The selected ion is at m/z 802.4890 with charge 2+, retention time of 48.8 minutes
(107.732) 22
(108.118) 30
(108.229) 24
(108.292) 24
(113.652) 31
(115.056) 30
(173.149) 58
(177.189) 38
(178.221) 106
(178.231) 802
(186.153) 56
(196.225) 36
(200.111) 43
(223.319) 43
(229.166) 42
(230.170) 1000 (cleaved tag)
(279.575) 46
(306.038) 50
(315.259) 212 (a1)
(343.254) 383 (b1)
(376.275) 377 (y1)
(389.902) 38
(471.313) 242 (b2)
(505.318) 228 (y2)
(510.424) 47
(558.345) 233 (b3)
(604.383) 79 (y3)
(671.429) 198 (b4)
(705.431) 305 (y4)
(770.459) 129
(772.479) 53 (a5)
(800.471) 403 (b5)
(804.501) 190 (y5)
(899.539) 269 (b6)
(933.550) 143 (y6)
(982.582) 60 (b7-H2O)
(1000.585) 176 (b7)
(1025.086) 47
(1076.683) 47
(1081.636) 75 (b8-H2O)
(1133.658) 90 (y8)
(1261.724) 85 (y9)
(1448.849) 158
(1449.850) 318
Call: [+229.1629]-IQSLEVTVEK[+229.1629]
Assignment confidence: firm
Bonds covered: 9 of 9 | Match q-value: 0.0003 | Measured neutral mass: 1602.963 Da

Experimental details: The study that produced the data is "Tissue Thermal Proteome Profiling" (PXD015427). Organism(s): Rattus norvegicus. Proteins were digested with trypsin. Spectra from Q Exactive, fragmentation method HCD.